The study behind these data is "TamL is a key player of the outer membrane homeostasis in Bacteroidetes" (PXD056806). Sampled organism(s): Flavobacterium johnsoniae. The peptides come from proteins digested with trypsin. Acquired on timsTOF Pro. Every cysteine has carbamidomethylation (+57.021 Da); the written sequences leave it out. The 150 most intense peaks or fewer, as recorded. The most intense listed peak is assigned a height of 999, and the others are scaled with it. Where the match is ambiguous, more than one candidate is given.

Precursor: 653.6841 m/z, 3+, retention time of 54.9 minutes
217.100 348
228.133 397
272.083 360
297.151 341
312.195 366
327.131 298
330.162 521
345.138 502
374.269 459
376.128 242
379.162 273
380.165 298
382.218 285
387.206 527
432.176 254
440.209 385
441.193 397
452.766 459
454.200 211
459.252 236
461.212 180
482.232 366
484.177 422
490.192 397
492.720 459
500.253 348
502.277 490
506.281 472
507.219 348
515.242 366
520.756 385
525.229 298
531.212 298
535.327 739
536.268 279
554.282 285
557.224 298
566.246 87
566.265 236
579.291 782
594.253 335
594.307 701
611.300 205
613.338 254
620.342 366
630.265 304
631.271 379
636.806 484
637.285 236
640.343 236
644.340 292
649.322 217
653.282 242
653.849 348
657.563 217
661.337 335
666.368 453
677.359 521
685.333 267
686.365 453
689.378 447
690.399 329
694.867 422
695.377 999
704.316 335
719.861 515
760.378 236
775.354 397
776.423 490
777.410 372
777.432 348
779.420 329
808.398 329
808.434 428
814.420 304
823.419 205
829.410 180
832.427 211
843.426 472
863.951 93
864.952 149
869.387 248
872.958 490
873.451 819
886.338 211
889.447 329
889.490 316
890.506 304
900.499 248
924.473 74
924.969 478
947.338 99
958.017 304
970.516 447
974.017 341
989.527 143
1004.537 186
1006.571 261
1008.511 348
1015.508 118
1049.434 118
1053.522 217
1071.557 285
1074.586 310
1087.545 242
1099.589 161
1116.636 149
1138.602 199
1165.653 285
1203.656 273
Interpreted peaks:
ion	m/z
y_3	374.269
b_4-H2O	440.209
b_4-NH3	441.193
y_9++	502.277
b_5-NH3	554.282
b_6-NH3	611.300
y_13++	666.368
y_14-NH3++	686.365
y_6	689.378
y_14++	694.867
y_7	776.423
y_7 iso1	777.432
y_16++	808.434
b_9	843.426
y_17-H2O++	863.951
y_17++	872.958
y_8	889.490
b_11-NH3	1053.522
y_10-NH3	1099.589
y_10	1116.636
y_11	1203.656
Peptide call: LTENIGGASINLSAEDVKK
Posterior probability: 99%
Close rivals: none
Molecular formula: C83H143N23O31
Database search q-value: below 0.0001
Protein: Predicted oxidoreductase (SAMN05444388_103150, A0A1M5KNL2)
Neutral mass: 1958.030 Da